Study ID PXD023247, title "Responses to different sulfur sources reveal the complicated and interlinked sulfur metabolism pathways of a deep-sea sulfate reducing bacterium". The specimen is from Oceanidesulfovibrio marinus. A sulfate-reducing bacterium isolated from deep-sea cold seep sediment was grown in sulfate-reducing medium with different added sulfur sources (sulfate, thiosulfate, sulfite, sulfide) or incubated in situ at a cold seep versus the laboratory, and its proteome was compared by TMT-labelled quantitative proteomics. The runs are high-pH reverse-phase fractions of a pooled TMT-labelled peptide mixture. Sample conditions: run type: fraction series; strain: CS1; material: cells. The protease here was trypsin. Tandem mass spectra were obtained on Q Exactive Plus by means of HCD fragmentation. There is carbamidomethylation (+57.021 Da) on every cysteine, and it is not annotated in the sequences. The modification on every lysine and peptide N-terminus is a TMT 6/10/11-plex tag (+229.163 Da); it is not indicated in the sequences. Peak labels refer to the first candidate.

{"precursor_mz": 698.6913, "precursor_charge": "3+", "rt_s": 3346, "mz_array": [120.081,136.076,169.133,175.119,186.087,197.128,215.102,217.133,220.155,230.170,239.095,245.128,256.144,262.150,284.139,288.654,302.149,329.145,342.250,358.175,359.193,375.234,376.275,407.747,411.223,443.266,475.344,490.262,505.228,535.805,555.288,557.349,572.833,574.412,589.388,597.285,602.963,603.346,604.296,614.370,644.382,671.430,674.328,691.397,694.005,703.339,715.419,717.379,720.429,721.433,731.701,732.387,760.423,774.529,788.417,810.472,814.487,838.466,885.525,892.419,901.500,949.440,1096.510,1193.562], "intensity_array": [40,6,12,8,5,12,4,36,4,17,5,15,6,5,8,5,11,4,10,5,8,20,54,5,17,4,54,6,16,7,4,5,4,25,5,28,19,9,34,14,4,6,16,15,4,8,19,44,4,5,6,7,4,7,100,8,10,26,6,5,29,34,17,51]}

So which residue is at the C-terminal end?
R, that is, arginine.

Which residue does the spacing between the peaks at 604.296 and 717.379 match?
A difference of 113.083 is observed; it matches leucine or isoleucine (L/I), residue mass 113.084.

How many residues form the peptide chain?
Length: 16 residues.

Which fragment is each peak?
120.081 (imm F); 175.119 (y1); 215.102 (internal DV); 217.133 (internal PF-CO); 230.170 (tag ion); 245.128 (internal PF); 262.150 (y2); 302.149 (internal PFG); 375.234 (y3); 490.262 (y4); 505.228 (b2); 597.285 (y10²⁺); 603.346 (y5); 604.296 (b3); 717.379 (b4); 732.387 (y6); 760.423 (a5); 788.417 (b5); 892.419 (y7); 901.500 (b6); 949.440 (y8); 1096.510 (y9); 1193.562 (y10)

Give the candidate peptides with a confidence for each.
* CDVLAIPFGCELDLSR, 0.99

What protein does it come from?
UspA domain-containing protein (E8L03_05915, A0ABX6ND23), residues 154 to 169 (other genes whose proteins hold it: 1).

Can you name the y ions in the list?
y1, y2, y3, y4, y5, y6, y7, y8, y9 and y10.

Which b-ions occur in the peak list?
b2, b3, b4, b5 and b6.

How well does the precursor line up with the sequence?
The error is +1.5 ppm, given a calculated m/z of 698.6902.